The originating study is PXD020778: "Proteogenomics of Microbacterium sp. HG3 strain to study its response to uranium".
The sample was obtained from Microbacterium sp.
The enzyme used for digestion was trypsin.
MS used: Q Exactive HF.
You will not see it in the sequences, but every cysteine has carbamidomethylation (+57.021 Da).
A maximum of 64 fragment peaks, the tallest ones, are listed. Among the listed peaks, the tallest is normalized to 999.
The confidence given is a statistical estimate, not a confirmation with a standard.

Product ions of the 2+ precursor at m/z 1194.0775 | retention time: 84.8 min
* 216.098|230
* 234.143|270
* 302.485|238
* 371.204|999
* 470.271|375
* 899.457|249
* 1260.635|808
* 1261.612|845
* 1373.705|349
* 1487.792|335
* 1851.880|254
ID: NTYGTGCFLIFNTGEEIVHSK - 90%
Modifications: only the fixed ones
Intensity explained: 61%
From protein: Glycerol kinase GlpK (glpK, A0ACD4B1M4)
Observed mass: 2386.140 Da
Annotation: 371.204 [y3]; 1260.635 [y11]; 470.271 [y4]; 1373.705 [y12]; 234.143 [y2]; 216.098 [b2]